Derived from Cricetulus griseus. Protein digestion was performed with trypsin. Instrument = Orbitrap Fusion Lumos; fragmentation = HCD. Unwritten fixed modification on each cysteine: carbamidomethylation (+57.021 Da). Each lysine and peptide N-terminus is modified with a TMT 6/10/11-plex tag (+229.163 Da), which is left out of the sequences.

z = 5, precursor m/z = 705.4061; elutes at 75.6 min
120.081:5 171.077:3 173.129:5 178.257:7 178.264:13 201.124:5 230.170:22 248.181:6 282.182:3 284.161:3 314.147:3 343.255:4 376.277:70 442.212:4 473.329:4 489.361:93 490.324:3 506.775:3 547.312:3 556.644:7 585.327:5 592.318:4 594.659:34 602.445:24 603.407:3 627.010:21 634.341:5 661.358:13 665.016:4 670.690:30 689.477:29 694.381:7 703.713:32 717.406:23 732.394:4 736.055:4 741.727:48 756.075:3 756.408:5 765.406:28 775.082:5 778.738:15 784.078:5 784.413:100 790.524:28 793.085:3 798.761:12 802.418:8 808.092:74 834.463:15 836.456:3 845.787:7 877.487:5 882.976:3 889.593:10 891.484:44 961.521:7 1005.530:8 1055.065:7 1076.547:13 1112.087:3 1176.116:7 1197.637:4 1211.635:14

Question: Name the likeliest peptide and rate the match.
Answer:
1. LFLNEDDKPHNPMVNAGAIVVTSLIK: almost certain

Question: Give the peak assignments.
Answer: y1 = 376.277 | y2 = 489.361 | y3 = 602.445 | y4 = 689.477 | y5 = 790.524 | y6 = 889.593 | b1 = 343.255 | b2 = 490.324 | b3 = 603.407 | b6 = 961.521 | b7 = 1076.547 | b8(2+) = 717.406 | b10(2+) = 834.463 | b10(3+) = 556.644 | b11(2+) = 891.484 | b11(3+) = 594.659 | b12(3+) = 627.010 | b13(2+) = 1005.530 | b13(3+) = 670.690 | b14(2+) = 1055.065 | b14(3+) = 703.713 | b15(2+) = 1112.087 | b15(3+) = 741.727 | b16(3+) = 765.406 | b17(2+) = 1176.116 | b17(3+) = 784.413 | b18(2+) = 1211.635 | b18(3+) = 808.092 | b19(3+) = 845.787 | b11-NH3(2+) = 882.976 | int(VT-CO) = 173.129 | int(VT) = 201.124 | int(NAGA) = 314.147 | int(NPMV) = 442.212 | Imm-F = 120.081 | tag ion = 230.170

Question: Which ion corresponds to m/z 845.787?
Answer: At m/z 845.787 the ion is b19(3+), which denotes the first 19 residues (LFLNEDDKPHNPMVNAGAI), charge 3+.